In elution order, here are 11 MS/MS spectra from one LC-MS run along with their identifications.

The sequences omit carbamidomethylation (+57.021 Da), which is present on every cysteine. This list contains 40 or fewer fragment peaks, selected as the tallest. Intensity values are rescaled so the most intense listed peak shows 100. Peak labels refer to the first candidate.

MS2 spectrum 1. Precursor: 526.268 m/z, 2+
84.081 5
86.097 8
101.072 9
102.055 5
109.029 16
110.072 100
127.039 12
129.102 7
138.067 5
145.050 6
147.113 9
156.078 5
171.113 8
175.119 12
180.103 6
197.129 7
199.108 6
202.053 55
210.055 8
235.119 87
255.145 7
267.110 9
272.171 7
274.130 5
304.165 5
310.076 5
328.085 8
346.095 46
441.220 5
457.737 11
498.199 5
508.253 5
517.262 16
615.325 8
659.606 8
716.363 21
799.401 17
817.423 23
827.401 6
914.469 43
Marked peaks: imm(Q) (101.072); imm(H) (110.072); internal-PT-CO (171.113); y1 (175.119); internal-PT (199.108); b2 (235.119); y2-NH3 (255.145); y2 (272.171); y8++ (457.737); p-H2O++ (517.262); y5 (615.325); y6 (716.363); y7-H2O (799.401); y7 (817.423); y8 (914.469)
Top candidate: HPTTSQQPR - 99%
Monoisotopic mass: 1050.5207 Da; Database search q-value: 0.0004; Species: Caenorhabditis elegans; Order not fixed by the main ion series: S5-Q7

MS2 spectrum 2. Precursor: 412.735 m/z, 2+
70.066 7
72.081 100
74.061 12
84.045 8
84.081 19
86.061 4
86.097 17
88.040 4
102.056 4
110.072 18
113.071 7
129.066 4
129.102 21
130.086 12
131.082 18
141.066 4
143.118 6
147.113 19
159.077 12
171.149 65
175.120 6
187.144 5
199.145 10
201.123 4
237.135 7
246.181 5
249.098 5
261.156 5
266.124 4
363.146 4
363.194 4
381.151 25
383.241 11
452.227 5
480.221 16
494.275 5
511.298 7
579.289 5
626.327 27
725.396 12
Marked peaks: imm(V) (72.081); imm(Q-NH3) (84.045); imm(K-NH3) (84.081); imm(D) (88.040); imm(H) (110.072); y1-H2O (129.102); y1-NH3 (130.086); y1 (147.113); a2 (171.149); b2 (199.145); internal-HV (237.135); y2 (246.181); internal-QH (266.124); internal-DQH (381.151); y3 (383.241); internal-VDQH (480.221); y4-NH3 (494.275); y4 (511.298); b5 (579.289); y5 (626.327); y6 (725.396)
Top candidate: VVDQHVK - 99%
Monoisotopic mass: 823.4552 Da; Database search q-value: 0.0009; Species: Caenorhabditis elegans; Order not fixed by the main ion series: none

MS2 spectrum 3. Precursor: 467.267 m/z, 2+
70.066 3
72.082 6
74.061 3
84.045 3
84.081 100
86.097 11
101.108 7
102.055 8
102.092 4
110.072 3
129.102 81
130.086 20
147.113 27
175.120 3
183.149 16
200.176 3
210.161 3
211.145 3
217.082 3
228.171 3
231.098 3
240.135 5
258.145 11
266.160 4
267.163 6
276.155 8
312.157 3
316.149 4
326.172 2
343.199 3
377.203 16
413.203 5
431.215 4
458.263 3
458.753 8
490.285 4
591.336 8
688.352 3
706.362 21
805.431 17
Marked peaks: imm(V) (72.082); imm(T) (74.061); imm(E-H2O) (84.045); imm(K-NH3) (84.081); imm(L/I) (86.097); a1 (101.108); imm(E) (102.055); y1-H2O (129.102); y1-NH3 (130.086); y1 (147.113); a2 (200.176); b2-H2O (210.161); b2-NH3 (211.145); internal-DT (217.082); b2 (228.171); internal-TE (231.098); y2-H2O (258.145); y2 (276.155); internal-VDT (316.149); b3-NH3 (326.172); b3 (343.199); y3 (377.203); internal-DTLT (431.215); p-H2O++ (458.263); p-NH3++ (458.753); y4 (490.285); y5 (591.336); y6-H2O (688.352); y6 (706.362); y7 (805.431)
Top candidate: KVDTLTEK - 99%
Monoisotopic mass: 932.5179 Da; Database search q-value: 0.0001; Species: Caenorhabditis elegans; Order not fixed by the main ion series: none

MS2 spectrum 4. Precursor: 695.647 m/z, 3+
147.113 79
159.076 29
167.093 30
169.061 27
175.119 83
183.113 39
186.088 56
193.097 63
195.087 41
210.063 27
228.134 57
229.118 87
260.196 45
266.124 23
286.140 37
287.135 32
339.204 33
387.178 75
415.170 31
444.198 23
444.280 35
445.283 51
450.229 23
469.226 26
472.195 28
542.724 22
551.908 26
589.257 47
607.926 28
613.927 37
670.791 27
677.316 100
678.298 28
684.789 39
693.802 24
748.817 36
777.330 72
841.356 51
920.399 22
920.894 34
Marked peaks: a2 (193.097); y2-H2O (228.134); y2-NH3 (229.118); y3-NH3 (286.140); internal-GQT (287.135); a4 (387.178); b4 (415.170); a5 (444.198); b5 (472.195); b11++ (542.724); b13++ (684.789); b14++ (748.817); b15++ (777.330); b16++ (841.356); b18++ (920.399); b18++ iso1 (920.894)
Top candidate: GYGHGGTESHTFHQGQTGQV - 90%
Monoisotopic mass: 2083.9096 Da; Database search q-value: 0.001; Species: Caenorhabditis elegans; Order not fixed by the main ion series: G1-H4, G6-T11, F12-H13, T17-G18, Q19-V20

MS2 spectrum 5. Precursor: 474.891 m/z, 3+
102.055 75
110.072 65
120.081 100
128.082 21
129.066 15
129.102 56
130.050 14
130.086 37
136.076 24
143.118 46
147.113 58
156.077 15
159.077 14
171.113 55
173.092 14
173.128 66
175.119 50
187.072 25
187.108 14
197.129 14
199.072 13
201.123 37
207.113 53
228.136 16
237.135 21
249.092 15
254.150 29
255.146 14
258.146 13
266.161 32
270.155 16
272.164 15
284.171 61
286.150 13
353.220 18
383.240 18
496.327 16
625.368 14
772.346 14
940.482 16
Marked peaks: imm(E) (102.055); imm(H) (110.072); imm(F) (120.081); y1-H2O (129.102); y1-NH3 (130.086); y1 (147.113); b2 (249.092); y2-H2O (266.161); y2 (284.171); y3 (383.240); y4 (496.327); y5 (625.368); y8 (940.482)
Top candidate: M(ox)TSFGEEELVHK - 99%
Monoisotopic mass: 1421.6497 Da; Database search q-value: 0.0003; Species: Caenorhabditis elegans; Order not fixed by the main ion series: M1-T2, S3-F4, G5-E7

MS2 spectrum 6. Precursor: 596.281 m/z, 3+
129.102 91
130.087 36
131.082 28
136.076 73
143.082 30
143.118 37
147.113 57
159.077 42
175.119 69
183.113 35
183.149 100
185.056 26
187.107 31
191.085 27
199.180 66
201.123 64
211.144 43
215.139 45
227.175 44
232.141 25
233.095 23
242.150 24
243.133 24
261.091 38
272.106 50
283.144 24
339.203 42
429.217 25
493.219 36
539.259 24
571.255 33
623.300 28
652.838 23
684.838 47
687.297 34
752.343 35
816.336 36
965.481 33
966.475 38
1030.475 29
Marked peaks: a2 (131.082); b2 (159.077); y1 (175.119); y2 (232.141); b3-H2O (272.106); internal-PIQ (339.203); y5 (493.219); y11-NH3++ (571.255); y7-CH4SO (623.300); y13-CH4SO++ (652.838); y13++ (684.838); y7 (687.297); y8-CH4SO (752.343); y8 (816.336); y10-CH4SO (966.475); y10 (1030.475)
Top candidate: ASMEPIQTLEGHGGM(ox)GR - 99%
Monoisotopic mass: 1785.8138 Da; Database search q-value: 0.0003; Species: Caenorhabditis elegans; Order not fixed by the main ion series: A1-S2, M3-E4, P5-Q7, T8-L9, G11-H12, G13-M15

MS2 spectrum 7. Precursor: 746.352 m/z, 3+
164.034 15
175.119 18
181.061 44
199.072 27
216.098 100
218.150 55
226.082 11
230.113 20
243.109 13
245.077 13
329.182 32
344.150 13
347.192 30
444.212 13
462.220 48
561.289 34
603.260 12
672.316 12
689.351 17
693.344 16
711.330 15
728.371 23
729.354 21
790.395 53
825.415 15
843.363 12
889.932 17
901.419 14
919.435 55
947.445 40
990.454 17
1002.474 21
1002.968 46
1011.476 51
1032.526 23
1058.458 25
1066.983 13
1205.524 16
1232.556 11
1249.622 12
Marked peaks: b2-NH3 (199.072); b2 (216.098); y2 (218.150); internal-TQ (230.113); internal-DE (245.077); y3-H2O (329.182); y3 (347.192); y4-H2O (444.212); y4 (462.220); y5 (561.289); b10++ (603.260); y6-NH3 (672.316); y6 (689.351); y7 (790.395); y14++ (825.415); y15++ (889.932); y8-H2O (901.419); y8 (919.435); y16++ (947.445); y17-H2O++ (1002.474); y17-NH3++ (1002.968); y17++ (1011.476); y9 (1032.526); b9 (1058.458); y18-NH3++ (1066.983); b10 (1205.524)
Top candidate: SQQDEERANFLETQVDEAK - 99%
Monoisotopic mass: 2236.0244 Da; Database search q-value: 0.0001; Species: Caenorhabditis elegans; Order not fixed by the main ion series: S1-Q2, E6-N9, A18-K19

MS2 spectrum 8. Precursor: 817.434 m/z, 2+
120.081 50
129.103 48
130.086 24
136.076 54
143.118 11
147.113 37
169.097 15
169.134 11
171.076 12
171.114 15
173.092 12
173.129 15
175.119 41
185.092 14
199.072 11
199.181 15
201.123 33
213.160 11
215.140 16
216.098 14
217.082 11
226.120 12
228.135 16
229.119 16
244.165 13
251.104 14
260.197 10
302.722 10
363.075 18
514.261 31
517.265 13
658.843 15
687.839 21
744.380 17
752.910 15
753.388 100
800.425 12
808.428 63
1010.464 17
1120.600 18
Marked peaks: imm(F) (120.081); y1-H2O (129.103); y1-NH3 (130.086); y1 (147.113); y2 (260.197); b4 (514.261); b11++ (687.839); b12++ (744.380); y12++ (752.910); p-H2O++ (808.428); y9 (1120.600)
Top candidate: ERIDEEFGRIELK - 90%
Monoisotopic mass: 1632.8471 Da; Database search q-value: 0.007; Species: Caenorhabditis elegans; Order not fixed by the main ion series: R2-D4, E5-E11

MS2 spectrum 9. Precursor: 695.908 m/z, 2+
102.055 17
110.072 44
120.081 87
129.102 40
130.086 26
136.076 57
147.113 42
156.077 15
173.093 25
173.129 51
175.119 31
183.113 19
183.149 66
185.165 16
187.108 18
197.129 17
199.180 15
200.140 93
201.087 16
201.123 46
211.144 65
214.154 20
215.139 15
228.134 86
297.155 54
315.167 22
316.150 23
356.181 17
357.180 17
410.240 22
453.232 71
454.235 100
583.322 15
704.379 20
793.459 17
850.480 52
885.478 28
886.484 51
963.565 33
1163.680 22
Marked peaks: imm(E) (102.055); imm(H) (110.072); y1-H2O (129.102); y1-NH3 (130.086); y1 (147.113); a2 (200.140); b2 (228.134); b3-H2O (297.155); b3 (315.167); b4-H2O (410.240); y5 (583.322); y7 (793.459); y8 (850.480); y9 (963.565); y11 (1163.680)
Top candidate: NLSLLGPLHEAVK - 99%
Monoisotopic mass: 1389.7980 Da; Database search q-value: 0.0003; Species: Caenorhabditis elegans; Order not fixed by the main ion series: N1-L2, P7-L8, H9-V12

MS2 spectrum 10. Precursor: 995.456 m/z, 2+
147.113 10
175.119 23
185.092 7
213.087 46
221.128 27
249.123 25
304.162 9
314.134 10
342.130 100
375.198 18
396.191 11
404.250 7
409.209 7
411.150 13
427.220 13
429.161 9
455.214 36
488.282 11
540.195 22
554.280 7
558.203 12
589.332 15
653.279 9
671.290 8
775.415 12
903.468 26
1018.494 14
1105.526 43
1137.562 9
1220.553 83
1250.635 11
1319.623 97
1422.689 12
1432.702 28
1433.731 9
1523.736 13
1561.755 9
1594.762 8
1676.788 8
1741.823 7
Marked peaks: y1 (175.119); internal-SP (185.092); internal-PD (213.087); y2 (304.162); b3 (314.134); internal-PDE (342.130); y3 (375.198); b4-H2O (411.150); b4 (429.161); internal-PDEI (455.214); y4 (488.282); b5-H2O (540.195); internal-PDEIV (554.280); b5 (558.203); y5 (589.332); b6-H2O (653.279); b6 (671.290); y6 (775.415); y7 (903.468); y8 (1018.494); y9 (1105.526); y10 (1220.553); y11 (1319.623); y12 (1432.702); y13 (1561.755); y14 (1676.788)
Top candidate: ESPDEIVDSDQWTLAER - 99%
Monoisotopic mass: 1988.8963 Da; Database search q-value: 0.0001; Species: Caenorhabditis elegans; Order not fixed by the main ion series: E1-P3

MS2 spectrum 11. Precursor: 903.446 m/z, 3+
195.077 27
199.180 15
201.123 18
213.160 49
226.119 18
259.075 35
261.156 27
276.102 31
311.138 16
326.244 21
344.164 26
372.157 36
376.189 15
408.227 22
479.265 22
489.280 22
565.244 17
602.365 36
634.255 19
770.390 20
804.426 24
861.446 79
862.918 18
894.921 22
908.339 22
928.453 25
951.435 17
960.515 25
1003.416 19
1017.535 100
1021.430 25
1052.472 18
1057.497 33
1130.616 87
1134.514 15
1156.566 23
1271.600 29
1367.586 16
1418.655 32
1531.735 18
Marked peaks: y5 (489.280); y6 (602.365); y8 (804.426); y9 (861.446); b11 (908.339); y10 (960.515); b12-H2O (1003.416); y11 (1017.535); b12 (1021.430); y12 (1130.616); b13 (1134.514)
Top candidate: M(ox)TGGSSGGEGALLGSGGSVIGVGSDIGGSIR - 90%
Monoisotopic mass: 2707.3083 Da; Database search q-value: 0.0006; Species: Caenorhabditis elegans; Order not fixed by the main ion series: M1-A11, G14-V19, S24-D25, G27-R31
Probable second peptide in the scan: VLLLDEATSALDSDSEK, charge 2, m/z 903.46; its peaks: b2 (213.160); b3 (326.244); y9 (951.435); y10 (1052.472); y13 (1367.586)

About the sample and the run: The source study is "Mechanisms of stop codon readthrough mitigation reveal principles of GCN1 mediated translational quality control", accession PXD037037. The study's record names Caenorhabditis elegans and Homo sapiens. The protease here was trypsin. The peptide ions were fragmented by HCD; the mass spectrometer was Q Exactive HF.